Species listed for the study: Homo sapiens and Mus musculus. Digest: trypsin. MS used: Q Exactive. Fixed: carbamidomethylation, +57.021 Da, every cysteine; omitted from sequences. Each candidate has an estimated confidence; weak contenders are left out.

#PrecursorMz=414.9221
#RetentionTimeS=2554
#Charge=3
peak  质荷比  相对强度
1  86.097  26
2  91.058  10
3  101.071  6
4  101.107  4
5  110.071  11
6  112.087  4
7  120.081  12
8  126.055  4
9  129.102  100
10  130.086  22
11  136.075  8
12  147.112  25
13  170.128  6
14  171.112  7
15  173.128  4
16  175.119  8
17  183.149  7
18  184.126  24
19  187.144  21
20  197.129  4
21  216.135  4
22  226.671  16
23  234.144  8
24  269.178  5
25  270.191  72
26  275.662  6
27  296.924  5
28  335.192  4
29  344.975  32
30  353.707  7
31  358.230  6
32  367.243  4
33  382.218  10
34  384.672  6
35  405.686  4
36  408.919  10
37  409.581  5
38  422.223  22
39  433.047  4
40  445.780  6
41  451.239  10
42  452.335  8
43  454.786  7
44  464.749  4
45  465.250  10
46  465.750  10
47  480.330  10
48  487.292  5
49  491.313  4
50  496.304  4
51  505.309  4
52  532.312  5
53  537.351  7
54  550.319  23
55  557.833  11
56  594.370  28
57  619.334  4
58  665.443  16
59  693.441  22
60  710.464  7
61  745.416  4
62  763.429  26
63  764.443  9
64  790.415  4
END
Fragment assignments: 147.112 = y1 +K; 234.144 = y2 +S; 335.192 = y3 +T; 422.223 = y4 +S; 550.319 = y5 +K; 275.662 = y5^2; 353.707 = y7^2 +GV; 763.429 = y8 +G; 382.218 = y8^2; 270.191 = b2 +RI; 367.243 = b3 +P; 184.126 = b3^2; 480.330 = b4 +I; 537.351 = b5 +G; 269.178 = b5^2; 594.370 = b6 +G; 693.441 = b7 +V; 454.786 = b9^2 +KS; 505.309 = b10^2 +T; 129.102 = y1-H2O; 130.086 = y1-NH3; 216.135 = y2-H2O; 532.312 = y5-H2O; 745.416 = y8-H2O; 175.119 = b3-H2O^2; 445.780 = b9-H2O^2; 496.304 = b10-H2O^2; 452.335 = a4; 665.443 = a7; 408.919 = precursor-H2O^3; 171.112 = internal-IG; 86.097 = immonium L/I; 101.107 = immonium K; 112.087 = immonium R-NH3
Peptide call: RIPIGGVKSTSK - secure, 99%
Error: -0.9 ppm; Share of listed intensity explained: 69%; Precursor neutral mass: 1241.744 Da; Order taken from the database: R1-I2